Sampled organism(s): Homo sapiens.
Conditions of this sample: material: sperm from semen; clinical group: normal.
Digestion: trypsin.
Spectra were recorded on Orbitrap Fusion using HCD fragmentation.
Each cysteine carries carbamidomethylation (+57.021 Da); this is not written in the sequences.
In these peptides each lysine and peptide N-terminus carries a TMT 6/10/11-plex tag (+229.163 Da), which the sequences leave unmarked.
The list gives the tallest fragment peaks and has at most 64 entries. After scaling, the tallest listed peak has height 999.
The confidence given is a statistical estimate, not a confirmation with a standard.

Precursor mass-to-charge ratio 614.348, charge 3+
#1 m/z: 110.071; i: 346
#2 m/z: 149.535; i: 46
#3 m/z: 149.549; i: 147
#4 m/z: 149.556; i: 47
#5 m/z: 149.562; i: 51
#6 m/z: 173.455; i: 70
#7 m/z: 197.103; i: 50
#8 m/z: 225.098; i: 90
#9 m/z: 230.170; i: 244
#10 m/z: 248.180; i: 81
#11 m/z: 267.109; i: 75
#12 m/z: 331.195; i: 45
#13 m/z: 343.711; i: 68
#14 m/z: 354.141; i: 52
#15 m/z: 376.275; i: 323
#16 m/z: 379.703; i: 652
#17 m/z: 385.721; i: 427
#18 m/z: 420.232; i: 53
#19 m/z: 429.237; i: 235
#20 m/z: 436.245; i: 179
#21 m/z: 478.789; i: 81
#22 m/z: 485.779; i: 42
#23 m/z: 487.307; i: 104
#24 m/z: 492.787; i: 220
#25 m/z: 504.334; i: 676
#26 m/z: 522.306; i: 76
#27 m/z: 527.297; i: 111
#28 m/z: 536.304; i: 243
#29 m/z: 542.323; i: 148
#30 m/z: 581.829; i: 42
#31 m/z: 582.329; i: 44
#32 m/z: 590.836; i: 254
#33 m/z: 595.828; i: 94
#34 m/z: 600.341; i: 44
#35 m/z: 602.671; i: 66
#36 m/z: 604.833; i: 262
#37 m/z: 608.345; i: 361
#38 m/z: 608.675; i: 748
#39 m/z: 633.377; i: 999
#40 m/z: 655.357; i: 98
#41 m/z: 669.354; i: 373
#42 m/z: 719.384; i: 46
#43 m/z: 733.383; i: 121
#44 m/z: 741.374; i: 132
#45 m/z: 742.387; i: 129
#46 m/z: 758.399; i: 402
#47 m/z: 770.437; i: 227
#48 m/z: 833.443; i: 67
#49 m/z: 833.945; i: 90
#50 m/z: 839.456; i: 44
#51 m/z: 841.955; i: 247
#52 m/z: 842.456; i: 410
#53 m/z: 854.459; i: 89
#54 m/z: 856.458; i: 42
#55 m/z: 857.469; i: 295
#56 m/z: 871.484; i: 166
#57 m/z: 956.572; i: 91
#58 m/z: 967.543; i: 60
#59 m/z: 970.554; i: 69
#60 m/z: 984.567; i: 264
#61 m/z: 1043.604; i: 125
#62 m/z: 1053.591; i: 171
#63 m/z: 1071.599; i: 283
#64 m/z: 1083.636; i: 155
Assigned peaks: 110.071 [immonium H] | 197.103 [internal SH-CO] | 225.098 [internal SH] | 230.170 [cleaved tag] | 267.109 [internal HE] | 354.141 [internal SHE] | 376.275 [y1] | 379.703 [b4 2+] | 385.721 [y4 2+] | 420.232 [y5-H2O 2+] | 429.237 [y5 2+] | 436.245 [b5 2+] | 485.779 [y6 2+] | 487.307 [y2-NH3] | 492.787 [b6 2+] | 504.334 [y2] | 527.297 [b7-H2O 2+] | 536.304 [b7 2+] | 542.323 [y7 2+] | 590.836 [y8-H2O 2+] | 595.828 [b8-H2O 2+] | 604.833 [b8 2+] | 608.345 [prec-H2O 3+] | 608.675 [prec-NH3 3+] | 633.377 [y3] | 655.357 [y9-NH3 2+] | 669.354 [b9 2+] | 719.384 [y10-H2O 2+] | 733.383 [b10 2+] | 741.374 [b4-NH3] | 758.399 [b4] | 770.437 [y4] | 839.456 [y5-H2O] | 854.459 [b5-NH3] | 857.469 [y5] | 871.484 [b5] | 956.572 [a6] | 967.543 [b6-NH3] | 970.554 [y6] | 984.567 [b6] | 1043.604 [a7] | 1053.591 [b7-H2O] | 1071.599 [b7] | 1083.636 [y7]
Rank 1: REQDLLSHEQK 99%
Modified residues: only the fixed ones
Chemical formula: C73[13C]8H135N21[15N]2O25
Monoisotopic mass: 1840.0209 Da
Bond coverage: 7 of 10
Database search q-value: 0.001
Species: Homo sapiens